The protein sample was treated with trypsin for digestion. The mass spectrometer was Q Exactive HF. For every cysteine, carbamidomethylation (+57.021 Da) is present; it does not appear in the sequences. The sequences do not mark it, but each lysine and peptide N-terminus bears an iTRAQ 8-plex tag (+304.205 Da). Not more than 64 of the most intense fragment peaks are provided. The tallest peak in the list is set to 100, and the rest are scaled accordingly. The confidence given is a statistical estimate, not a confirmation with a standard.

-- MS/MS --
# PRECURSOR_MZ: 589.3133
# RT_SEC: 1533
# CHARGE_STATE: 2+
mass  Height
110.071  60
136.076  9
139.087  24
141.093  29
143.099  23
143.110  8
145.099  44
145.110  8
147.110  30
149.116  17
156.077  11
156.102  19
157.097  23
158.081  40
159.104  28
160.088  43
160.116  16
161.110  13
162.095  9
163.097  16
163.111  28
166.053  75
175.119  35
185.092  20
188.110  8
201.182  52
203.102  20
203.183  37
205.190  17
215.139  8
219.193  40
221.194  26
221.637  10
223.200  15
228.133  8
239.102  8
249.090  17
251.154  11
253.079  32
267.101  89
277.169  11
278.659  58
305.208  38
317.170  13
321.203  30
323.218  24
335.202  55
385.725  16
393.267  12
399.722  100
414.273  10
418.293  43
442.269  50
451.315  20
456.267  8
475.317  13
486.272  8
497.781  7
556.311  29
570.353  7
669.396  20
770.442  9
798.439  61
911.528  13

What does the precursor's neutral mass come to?
1176.612 Da, the result of (m/z minus 1.00728) times 2.

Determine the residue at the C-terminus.
It is methionine (M).

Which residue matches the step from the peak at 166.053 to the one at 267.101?
The residue matching the gap of 101.048 is threonine (T), residue mass 101.048.

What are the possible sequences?
HNLEITM(ox) (99%)

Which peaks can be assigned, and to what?
166.053: y1
267.101: y2
442.269: b1
556.311: b2
669.396: b3
798.439: b4
399.722: b4^2
911.528: b5
456.267: b5^2
203.102: y2-CH4SO
249.090: y2-H2O
497.781: b6-H2O^2
414.273: a1
770.442: a4
110.071: imm. H